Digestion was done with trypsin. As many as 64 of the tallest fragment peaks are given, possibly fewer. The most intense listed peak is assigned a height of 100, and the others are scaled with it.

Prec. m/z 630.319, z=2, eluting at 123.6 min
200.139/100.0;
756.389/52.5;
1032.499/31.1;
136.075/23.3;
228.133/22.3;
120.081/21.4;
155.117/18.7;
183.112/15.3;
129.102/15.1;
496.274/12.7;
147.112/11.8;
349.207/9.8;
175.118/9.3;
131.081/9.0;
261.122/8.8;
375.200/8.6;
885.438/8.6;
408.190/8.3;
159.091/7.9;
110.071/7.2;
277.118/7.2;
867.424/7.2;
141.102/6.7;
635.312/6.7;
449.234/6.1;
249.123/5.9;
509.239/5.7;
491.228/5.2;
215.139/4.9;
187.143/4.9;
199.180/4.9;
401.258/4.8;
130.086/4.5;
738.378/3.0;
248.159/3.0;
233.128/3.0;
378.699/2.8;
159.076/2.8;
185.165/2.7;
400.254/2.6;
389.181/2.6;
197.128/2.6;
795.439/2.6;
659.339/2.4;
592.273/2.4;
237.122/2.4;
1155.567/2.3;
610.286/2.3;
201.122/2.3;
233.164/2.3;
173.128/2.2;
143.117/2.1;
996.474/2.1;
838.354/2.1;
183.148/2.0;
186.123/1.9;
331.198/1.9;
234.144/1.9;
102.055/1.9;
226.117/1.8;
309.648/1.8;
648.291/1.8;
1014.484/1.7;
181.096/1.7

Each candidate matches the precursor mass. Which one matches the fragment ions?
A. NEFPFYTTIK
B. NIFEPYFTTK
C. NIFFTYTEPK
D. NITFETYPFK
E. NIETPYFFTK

Answer: B
How many b and y ions match? 1 for A, 11 for B, 6 for C, 3 for D and 4 for E.

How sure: 99%
Explained peaks:
102.055  Imm-E
120.081  Imm-F
129.102  y1-18
130.086  y1-17
136.075  Imm-Y
147.112  y1
200.139  a2
228.133  b2
233.128  internal-PY-28
248.159  y2
249.123  internal-FT
261.122  internal-PY
277.118  internal-FE
331.198  y3-18
349.207  y3
375.200  b3
378.699  y6^2
408.190  internal-PYF
496.274  y4
509.239  internal-PYFT
610.286  internal-PYFTT
659.339  y5
738.378  y6-18
756.389  y6
867.424  y7-18
885.438  y7
1014.484  y8-18
1032.499  y8